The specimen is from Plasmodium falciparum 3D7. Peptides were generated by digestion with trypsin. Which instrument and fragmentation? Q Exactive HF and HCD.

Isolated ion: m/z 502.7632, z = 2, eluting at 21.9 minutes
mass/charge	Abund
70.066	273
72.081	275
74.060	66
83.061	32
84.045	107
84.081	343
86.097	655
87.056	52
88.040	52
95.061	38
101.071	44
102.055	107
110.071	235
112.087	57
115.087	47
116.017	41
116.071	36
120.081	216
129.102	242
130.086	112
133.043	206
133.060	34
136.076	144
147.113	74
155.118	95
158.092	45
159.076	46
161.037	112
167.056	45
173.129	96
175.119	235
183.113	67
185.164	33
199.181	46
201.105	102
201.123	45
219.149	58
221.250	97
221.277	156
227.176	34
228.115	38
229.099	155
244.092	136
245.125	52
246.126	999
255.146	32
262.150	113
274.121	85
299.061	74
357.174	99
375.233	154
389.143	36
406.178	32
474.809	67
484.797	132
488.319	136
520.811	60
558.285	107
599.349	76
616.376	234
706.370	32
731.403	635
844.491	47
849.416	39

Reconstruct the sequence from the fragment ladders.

Neutral precursor mass: 1003.512 Da, from m/z 502.7632 at charge 2+.

y series, C-terminal residue first, counted from water plus a proton (19.018):
y1 175.119: +156.101 = R
y2 262.150: +87.031 = S
y3 375.233: +113.083 = L/I
y4 488.319: +113.086 = L/I
y5 616.376: +128.057 = Q
y6 731.403: +115.027 = D
y7 844.491: +113.088 = L/I
Mass difference, last y ion to MH+: 160.03 = C(+57.02)

b series, read from the N-terminus, beginning at a proton (1.007):
b2 274.121: +273.114 = a gap (could be C(+57.02) + L/I, or S + W, in either order)
b3 389.143: +115.022 = D

Peptide: C[Carbamidomethyl]IDQIISR | calculated mass: 1003.512 Da. The mass differences alone cannot distinguish L from I.

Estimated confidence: very high
Assigned peaks: 84.045 Imm-Q-NH3, 86.097 Imm-L/I, 88.040 Imm-D, 101.071 Imm-Q, 112.087 Imm-R-NH3, 133.043 a1, 158.092 y1-NH3, 173.129 IS-CO internal, 175.119 y1, 183.113 IS-H2O internal, 199.181 II-CO internal, 201.123 IS internal, 227.176 II internal, 244.092 DQ internal, 245.125 y2-NH3, 246.126 a2, 262.150 y2, 274.121 b2, 357.174 IDQ internal, 375.233 y3, 389.143 b3, 488.319 y4, 599.349 y5-NH3, 616.376 y5, 731.403 y6, 844.491 y7